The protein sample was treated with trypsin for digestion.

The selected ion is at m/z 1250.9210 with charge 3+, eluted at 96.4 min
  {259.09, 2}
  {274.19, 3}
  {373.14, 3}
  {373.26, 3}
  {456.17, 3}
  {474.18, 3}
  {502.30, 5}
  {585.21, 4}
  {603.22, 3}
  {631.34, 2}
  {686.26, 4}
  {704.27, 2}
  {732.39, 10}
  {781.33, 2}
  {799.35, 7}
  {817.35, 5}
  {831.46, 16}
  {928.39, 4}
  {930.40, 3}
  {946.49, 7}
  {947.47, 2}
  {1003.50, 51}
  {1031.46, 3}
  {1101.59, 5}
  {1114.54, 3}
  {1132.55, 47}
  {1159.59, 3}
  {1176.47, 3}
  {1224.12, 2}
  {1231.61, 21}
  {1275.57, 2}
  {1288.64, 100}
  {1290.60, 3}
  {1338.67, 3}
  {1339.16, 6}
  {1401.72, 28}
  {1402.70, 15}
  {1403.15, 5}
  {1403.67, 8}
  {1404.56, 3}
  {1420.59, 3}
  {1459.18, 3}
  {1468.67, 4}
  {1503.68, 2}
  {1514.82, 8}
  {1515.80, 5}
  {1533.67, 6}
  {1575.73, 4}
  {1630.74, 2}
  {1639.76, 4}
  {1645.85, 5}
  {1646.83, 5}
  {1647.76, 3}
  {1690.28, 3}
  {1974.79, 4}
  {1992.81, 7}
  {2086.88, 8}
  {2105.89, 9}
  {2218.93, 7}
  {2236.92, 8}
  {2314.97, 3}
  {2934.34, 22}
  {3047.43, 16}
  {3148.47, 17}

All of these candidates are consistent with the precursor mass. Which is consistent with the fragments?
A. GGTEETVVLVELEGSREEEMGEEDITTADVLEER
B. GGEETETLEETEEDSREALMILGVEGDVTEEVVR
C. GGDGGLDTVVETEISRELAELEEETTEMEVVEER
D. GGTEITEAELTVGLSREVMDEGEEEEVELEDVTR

B (GGEETETLEETEEDSREALMILGVEGDVTEEVVR).

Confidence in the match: high, 99%
Interpreted peaks: 259.09 int EE; 274.19 y2; 373.14 b4; 373.26 y3; 456.17 b5-18; 474.18 b5; 502.30 y4; 585.21 b6-18; 603.22 b6; 631.34 y5; 686.26 b7-18; 704.27 b7; 732.39 y6; 799.35 b8-18; 817.35 b8; 831.46 y7; 928.39 b9-18; 946.49 y8; 1003.50 y9; 1101.59 y20^2+; 1114.54 y10-18; 1132.55 y10; 1231.61 y11; 1288.64 y12; 1338.67 y24^2+; 1401.72 y13; 1403.15 b26^2+; 1459.18 y26-17^2+; 1514.82 y14; 1645.85 y15; 1974.79 b18-18; 1992.81 b18; 2105.89 b19; 2218.93 b20-18; 2236.92 b20; 3047.43 y27; 3148.47 y28